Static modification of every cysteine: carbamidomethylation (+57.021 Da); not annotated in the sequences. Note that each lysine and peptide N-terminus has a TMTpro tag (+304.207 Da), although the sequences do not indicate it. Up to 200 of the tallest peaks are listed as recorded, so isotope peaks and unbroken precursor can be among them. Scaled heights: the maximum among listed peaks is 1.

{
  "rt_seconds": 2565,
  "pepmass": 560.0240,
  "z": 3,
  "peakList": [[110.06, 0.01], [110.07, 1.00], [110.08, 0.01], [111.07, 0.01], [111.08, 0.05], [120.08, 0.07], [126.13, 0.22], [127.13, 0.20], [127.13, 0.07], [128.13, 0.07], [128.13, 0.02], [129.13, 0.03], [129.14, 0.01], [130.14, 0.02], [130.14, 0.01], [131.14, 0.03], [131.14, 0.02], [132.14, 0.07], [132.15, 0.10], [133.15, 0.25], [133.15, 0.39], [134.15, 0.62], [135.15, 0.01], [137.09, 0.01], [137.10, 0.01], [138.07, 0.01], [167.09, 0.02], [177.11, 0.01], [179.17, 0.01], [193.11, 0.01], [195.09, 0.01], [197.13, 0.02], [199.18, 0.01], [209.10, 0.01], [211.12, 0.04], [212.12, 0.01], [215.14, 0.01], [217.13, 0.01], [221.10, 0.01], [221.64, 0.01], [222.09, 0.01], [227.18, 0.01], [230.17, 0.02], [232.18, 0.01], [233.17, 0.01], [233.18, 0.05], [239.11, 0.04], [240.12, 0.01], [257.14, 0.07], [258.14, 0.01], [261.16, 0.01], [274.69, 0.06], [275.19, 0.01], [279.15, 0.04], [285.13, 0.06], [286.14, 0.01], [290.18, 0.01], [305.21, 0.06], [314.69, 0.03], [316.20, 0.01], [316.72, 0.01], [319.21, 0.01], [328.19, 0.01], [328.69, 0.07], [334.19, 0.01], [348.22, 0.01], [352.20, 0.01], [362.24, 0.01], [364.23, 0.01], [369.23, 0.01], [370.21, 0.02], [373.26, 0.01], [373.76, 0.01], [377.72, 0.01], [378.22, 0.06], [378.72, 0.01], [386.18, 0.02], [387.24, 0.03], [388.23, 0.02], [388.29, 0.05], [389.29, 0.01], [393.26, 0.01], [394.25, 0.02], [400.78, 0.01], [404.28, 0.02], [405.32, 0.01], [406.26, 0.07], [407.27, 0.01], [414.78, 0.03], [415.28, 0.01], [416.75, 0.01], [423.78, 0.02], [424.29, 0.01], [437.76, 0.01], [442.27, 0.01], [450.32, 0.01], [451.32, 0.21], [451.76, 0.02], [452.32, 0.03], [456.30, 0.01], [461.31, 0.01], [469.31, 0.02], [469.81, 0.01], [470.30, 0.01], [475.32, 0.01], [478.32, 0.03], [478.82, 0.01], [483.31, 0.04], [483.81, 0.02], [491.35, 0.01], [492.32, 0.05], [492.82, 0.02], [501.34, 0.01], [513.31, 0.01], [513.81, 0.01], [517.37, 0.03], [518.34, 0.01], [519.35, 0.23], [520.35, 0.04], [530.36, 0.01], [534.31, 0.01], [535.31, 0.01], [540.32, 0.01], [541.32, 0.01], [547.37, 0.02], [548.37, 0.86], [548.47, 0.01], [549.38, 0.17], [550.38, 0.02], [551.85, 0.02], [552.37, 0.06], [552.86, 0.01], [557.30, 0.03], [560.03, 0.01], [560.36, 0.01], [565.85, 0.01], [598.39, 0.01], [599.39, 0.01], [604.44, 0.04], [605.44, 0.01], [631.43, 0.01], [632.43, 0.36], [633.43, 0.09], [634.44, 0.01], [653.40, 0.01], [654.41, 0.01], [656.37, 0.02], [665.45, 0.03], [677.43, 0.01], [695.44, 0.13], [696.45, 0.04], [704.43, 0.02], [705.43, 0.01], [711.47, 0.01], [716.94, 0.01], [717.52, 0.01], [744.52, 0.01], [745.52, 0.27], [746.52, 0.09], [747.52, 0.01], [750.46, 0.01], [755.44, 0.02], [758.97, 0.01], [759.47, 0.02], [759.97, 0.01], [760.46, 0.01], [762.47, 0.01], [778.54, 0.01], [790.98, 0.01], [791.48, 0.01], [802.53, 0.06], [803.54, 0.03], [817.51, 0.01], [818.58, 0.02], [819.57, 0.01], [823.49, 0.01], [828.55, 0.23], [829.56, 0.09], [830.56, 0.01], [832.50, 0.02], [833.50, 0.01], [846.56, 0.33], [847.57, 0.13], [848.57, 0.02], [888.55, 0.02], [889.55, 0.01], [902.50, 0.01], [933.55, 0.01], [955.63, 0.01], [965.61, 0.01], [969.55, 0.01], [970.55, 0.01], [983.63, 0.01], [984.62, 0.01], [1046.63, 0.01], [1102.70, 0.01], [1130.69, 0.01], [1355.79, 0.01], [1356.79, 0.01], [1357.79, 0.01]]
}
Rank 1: TLILTHFPK (99%)
Modified residues: only the fixed ones; Elemental formula: C68[13C]14H134N14[15N]4O18; Theoretical neutral mass: 1677.0475 Da; Intensity explained: 83%; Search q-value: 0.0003; Precursor neutral mass: 1677.050 Da
Peak labels:
  110.07 H immonium
  548.37 y2
  134.15 reporter
  133.15 reporter
  632.43 b3
  846.56 b5
  745.52 b4
  133.15 reporter
  828.55 b5-H2O
  519.35 b2
  126.13 reporter
  451.32 y1
  127.13 reporter
  549.38 y2 iso1
  695.44 y3
  847.57 b5 iso1
  132.15 reporter
  633.43 b3 iso1
  746.52 b4 iso1
  829.56 b5-H2O iso1
  406.26 b1
  132.14 reporter
  128.13 reporter
  257.14 int HF-CO
  127.13 reporter
  120.08 F immonium
  305.21 cleaved tag
  285.13 int HF
  274.69 y2^2
  111.08 H immonium iso1
  492.32 b6^2
  211.12 int TH-CO
  483.31 b6-H2O^2
  520.35 b2 iso1
  239.11 int TH
  604.44 a3
  696.45 y3 iso1
  452.32 y1 iso1
  129.13 reporter
  131.14 reporter
  492.82 b6^2 iso1
  128.13 reporter
  483.81 b6-H2O^2 iso1
  386.18 int THF
  832.50 y4
  848.57 b5 iso2
  197.13 int LT-H2O
  550.38 y2 iso2
  131.14 reporter
  130.14 reporter
  501.34 b2-H2O
  491.35 a2
  215.14 int LT
  717.52 a4
  830.56 b5-H2O iso2
  933.55 y5
  677.43 y3-H2O
  983.63 b6
  747.52 b4 iso2
  352.20 int LTH
  129.14 reporter
  530.36 y2-H2O
  565.85 b7^2
  955.63 a6
  965.61 b6-H2O
  258.14 int HF-CO iso1
  221.10 int TH-H2O
  605.44 a3 iso1
  275.19 y2^2 iso1
  407.27 b1 iso1
  286.14 int HF iso1
  560.36 p^3 iso1
  833.50 y4 iso1
  1130.69 b7
  416.75 y4^2
  634.44 b3 iso2
  227.18 int LI
  560.03 p^3
  240.12 int TH iso1
  984.62 b6 iso1
  334.19 int LTH-H2O
  1102.70 a7
  1046.63 y6
  135.15 reporter
  130.14 reporter
  348.22 y3^2
  199.18 int LI-CO

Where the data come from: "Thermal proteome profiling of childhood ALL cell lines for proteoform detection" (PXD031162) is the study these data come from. The sample was taken from Homo sapiens. Experimental condition: material: cells; health: childhood B cell precursor acute lymphoblastic leukemia; extract: soluble protein after heat treatment; fraction: 57. The proteins had been digested by trypsin. Acquired on Q Exactive HF with HCD.